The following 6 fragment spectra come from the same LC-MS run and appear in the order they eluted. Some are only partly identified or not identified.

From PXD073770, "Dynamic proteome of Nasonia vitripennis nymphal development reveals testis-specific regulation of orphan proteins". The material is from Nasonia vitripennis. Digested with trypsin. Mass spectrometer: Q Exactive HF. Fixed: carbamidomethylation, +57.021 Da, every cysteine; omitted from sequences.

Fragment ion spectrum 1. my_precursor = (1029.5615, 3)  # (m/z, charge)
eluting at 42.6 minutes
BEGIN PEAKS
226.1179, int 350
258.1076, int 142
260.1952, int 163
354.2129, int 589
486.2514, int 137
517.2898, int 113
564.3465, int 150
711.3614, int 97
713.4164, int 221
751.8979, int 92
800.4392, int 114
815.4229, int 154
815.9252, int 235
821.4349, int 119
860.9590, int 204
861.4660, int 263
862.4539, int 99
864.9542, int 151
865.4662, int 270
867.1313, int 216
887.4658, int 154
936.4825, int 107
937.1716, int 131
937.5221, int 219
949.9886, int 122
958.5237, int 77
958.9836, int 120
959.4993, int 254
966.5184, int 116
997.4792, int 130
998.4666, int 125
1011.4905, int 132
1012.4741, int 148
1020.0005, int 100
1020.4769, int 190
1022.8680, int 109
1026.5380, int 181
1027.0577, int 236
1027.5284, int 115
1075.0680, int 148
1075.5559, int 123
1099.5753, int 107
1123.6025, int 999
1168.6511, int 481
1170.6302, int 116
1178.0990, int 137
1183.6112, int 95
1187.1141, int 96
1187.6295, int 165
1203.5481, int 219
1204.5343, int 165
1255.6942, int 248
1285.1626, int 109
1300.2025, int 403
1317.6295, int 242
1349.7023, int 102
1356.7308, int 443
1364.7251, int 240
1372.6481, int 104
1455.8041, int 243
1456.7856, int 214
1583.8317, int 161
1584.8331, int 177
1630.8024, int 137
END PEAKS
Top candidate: STSPLPQKPPPPHHQVTSPLASSPVQELK with an M+2 precursor - 0.99
Calculated monoisotopic mass: 3083.6404 Da
Bond coverage: 18 of 28
Protein: Transporter (100118467, A0A7M7LLP7)
Protein's organism: Nasonia vitripennis
Interpreted peaks:
PQ internal 226.1179
b3-H2O 258.1076
y2 260.1952
PQK internal 354.2129
b5 486.2514
y4 517.2898
PLPQK internal 564.3465
b7 711.3614
y6 713.4164
y7 800.4392
b15++ 815.4229
b15++ 13C 815.9252
b8-H2O 821.4349
y16++ 860.9590
y16++ 13C 861.4660
b16++ 864.9542
y8 887.4658
y26+++ 937.1716
b18-H2O++ 949.9886
y9 958.5237
b18++ 958.9836
precursor-H2O+++ 1022.8680
y19++ 1026.5380
y20++ 1075.0680
b21++ 1099.5753
y21++ 1123.6025
y11 1168.6511
b23-NH3++ 1178.0990
y22++ 1187.6295
y12 1255.6942
y24++ 1300.2025
y13 1356.7308
b13 1364.7251
y14 1455.8041
y15 1583.8317
y15 13C 1584.8331

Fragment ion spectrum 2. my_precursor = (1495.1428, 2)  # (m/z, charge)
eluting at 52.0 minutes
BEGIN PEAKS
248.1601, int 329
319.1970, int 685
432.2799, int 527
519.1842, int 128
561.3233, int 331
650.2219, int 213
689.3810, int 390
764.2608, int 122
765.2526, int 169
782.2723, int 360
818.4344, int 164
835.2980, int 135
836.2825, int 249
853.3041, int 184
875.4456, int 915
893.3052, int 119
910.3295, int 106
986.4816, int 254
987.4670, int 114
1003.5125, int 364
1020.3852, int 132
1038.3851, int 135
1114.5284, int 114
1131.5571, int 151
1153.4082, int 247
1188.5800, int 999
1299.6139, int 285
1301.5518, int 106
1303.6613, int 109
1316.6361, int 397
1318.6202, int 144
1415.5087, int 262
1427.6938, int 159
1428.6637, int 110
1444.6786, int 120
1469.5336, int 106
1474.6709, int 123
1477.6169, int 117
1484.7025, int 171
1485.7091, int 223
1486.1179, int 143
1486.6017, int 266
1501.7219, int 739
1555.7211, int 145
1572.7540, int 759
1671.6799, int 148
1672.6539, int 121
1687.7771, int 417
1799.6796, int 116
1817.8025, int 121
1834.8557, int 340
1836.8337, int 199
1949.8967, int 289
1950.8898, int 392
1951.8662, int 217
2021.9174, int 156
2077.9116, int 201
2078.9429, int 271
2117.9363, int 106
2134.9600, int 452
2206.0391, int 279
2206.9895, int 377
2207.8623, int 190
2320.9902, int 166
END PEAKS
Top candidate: YGNSGGMDAGGADFDAGQQGQQGEQELATK with an M+2 precursor - 0.98
Calculated monoisotopic mass: 2986.2635 Da
Bond coverage: 21 of 29
Protein: Transcriptional activator protein Pur-beta (100117729, A0A7M7H5A8)
Protein's organism: Nasonia vitripennis
Interpreted peaks:
y2 248.1601
y3 319.1970
y4 432.2799
b6-NH3 519.1842
y5 561.3233
b7-NH3 650.2219
y6 689.3810
b8-H2O 764.2608
b8-NH3 765.2526
b8 782.2723
y7 818.4344
b9-H2O 835.2980
b9-NH3 836.2825
b9 853.3041
y8 875.4456
b10-NH3 893.3052
b10 910.3295
y9-NH3 986.4816
y9 1003.5125
b12-H2O 1020.3852
b12 1038.3851
y10-NH3 1114.5284
y10 1131.5571
b13 1153.4082
y11 1188.5800
y12-NH3 1299.6139
y12 1316.6361
b15 1415.5087
y13-NH3 1427.6938
y13 1444.6786
b16-NH3 1469.5336
y14-NH3 1484.7025
y14-NH3 13C 1485.7091
y14 1501.7219
y15-NH3 1555.7211
y15 1572.7540
y16 1687.7771
b19 1799.6796
y17-NH3 1817.8025
y17 1834.8557
y18 1949.8967
y18 13C 1950.8898
y20 2077.9116
y21-NH3 2117.9363
y21 2134.9600
y23 2320.9902

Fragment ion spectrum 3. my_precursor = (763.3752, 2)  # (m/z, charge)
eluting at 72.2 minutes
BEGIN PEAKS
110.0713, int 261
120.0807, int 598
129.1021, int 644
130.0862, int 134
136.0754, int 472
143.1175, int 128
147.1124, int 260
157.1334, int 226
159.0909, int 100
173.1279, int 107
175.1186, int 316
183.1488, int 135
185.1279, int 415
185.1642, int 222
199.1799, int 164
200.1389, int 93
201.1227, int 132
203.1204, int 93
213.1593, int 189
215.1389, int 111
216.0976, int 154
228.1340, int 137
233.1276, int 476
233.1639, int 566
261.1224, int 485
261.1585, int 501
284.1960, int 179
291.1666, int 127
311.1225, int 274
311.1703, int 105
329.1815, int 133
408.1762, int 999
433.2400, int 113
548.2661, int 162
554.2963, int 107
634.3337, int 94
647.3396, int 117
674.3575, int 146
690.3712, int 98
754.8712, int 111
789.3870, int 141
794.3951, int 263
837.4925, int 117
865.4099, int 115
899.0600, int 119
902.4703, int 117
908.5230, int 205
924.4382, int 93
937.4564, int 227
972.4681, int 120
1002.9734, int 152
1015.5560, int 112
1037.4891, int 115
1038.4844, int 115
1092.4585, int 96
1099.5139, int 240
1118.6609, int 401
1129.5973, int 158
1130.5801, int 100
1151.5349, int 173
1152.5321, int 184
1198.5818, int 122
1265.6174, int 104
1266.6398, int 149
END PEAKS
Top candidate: LFIN(deam)NEFVDAASGK - 0.70 / LFINN(deam)EFVDAASGK - 0.20
Protein: Aldehyde dehydrogenase domain-containing protein (A0A7M7QWC3)
Protein's organism: Nasonia vitripennis
Interpreted peaks for the first candidate:
imm. F 120.0807
y1-H2O 129.1021
y1-NH3 130.0862
y1 147.1124
ASG internal 216.0976
a2 233.1639
b2 261.1585
y3 291.1666
y5 433.2400
y6 548.2661
y7 647.3396
precursor-NH3++ 754.8712
y8 794.3951
y10 1037.4891
y10 13C 1038.4844
y11 1152.5321
y12 1265.6174

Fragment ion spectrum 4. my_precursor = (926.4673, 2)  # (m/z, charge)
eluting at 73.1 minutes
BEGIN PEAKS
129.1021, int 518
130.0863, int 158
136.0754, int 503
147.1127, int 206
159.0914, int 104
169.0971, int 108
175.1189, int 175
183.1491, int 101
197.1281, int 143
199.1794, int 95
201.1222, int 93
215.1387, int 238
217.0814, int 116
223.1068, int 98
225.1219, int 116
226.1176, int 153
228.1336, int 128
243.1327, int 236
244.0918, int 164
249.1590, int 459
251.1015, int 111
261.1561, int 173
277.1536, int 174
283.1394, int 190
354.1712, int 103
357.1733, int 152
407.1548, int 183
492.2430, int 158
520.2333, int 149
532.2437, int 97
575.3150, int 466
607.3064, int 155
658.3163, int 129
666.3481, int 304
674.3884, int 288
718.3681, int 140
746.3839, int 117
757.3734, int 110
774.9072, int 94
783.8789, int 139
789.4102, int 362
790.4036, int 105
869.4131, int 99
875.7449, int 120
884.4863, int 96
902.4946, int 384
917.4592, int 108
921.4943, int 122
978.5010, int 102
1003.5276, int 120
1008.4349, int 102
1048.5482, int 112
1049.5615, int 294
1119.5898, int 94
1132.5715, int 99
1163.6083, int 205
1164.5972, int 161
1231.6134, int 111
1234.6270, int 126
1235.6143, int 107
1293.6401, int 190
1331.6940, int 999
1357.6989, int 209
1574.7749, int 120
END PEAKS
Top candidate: LYGGEPANFLDVGGGASVK with an M+1 precursor - 0.99
Calculated monoisotopic mass: 1849.9210 Da
Bond coverage: 11 of 18
Protein: Succinate--CoA ligase [ADP-forming] subunit beta, mitochondrial (A0A7M7J8D2)
Protein's organism: Nasonia vitripennis
Interpreted peaks:
y1-H2O 129.1021
y1-NH3 130.0863
imm. Y 136.0754
y1 147.1127
PA internal 169.0971
GGE internal 244.0918
a2 249.1590
b2 277.1536
PAN internal 283.1394
YGGE internal 407.1548
a5 492.2430
b5 520.2333
y7 575.3150
PANFLD internal 658.3163
y14++ 666.3481
y8 674.3884
y9 789.4102
y18++ 869.4131
y10-H2O 884.4863
y10 902.4946
precursor-NH3++ 917.4592
y11 1049.5615
y12 1163.6083
y13 1234.6270
y14 1331.6940
y17 1574.7749

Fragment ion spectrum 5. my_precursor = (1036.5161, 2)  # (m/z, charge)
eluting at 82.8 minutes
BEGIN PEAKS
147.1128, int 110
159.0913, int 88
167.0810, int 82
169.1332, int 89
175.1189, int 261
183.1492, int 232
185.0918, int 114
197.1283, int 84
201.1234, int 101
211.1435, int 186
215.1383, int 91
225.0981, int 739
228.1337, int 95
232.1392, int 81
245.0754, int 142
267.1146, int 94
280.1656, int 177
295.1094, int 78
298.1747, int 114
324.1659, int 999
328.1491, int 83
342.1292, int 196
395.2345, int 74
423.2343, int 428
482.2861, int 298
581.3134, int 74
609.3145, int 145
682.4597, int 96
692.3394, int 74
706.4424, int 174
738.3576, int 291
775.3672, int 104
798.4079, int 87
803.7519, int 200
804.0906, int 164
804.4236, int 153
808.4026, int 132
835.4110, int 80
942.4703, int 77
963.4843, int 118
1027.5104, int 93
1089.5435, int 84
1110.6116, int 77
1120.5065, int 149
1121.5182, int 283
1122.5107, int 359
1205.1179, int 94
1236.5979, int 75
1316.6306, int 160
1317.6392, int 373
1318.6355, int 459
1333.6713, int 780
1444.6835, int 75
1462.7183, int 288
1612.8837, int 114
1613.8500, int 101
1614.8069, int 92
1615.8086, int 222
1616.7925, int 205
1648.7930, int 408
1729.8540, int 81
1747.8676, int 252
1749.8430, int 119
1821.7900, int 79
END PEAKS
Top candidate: SHVVWEPFFTMIDHIGR with an M+1 precursor - 0.99
Calculated monoisotopic mass: 2070.0146 Da
Bond coverage: 11 of 16
Interpreted peaks:
imm. W 159.0913
y1 175.1189
b2 225.0981
y2 232.1392
b3 324.1659
b4 423.2343
y4 482.2861
b5 609.3145
b6 738.3576
b7 835.4110
y8 942.4703
precursor-NH3++ 1027.5104
y9 1089.5435
y11-NH3 1316.6306
y11-NH3 13C 1317.6392
y11-NH3 13C2 1318.6355
y11 1333.6713
y12 1462.7183
y13 1648.7930
y14-H2O 1729.8540
y14 1747.8676

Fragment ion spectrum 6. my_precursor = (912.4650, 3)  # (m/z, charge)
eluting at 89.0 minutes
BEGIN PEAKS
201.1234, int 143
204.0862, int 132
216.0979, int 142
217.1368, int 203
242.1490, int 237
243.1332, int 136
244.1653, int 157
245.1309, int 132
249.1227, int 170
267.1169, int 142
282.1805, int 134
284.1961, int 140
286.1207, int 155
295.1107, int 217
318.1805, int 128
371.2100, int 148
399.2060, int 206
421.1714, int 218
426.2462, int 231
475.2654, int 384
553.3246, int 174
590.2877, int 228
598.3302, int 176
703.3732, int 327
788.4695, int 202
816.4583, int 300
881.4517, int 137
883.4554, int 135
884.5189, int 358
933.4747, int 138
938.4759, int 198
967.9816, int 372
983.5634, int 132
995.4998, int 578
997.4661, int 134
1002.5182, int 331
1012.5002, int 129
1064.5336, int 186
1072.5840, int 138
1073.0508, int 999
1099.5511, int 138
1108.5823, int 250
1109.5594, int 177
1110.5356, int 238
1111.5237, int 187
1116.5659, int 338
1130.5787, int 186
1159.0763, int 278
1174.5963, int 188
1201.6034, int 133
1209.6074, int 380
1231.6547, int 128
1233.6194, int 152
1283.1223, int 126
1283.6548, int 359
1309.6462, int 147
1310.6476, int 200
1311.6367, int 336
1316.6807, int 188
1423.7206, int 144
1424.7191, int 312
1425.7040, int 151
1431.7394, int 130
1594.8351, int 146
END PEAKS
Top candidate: AVFTGDPIPEAIWSLNGEIIDTGAAR, carrying a sodium ion in place of a proton (+21.982 Da) at an undetermined site - 0.90
Interpreted peaks:
b3 318.1805
AIW internal 371.2100
FTGD internal 421.1714
y5 475.2654
y6 590.2877
y7 703.3732
y8 816.4583
y18++ 967.9816
y10 1002.5182
y20-NH3++ 1064.5336
y20++ 1073.0508
y11-NH3 1099.5511
y11 1116.5659
y21++ 1130.5787
y22++ 1159.0763
y23++ 1209.6074
b12 1233.6194
y24++ 1283.1223
y13 1316.6807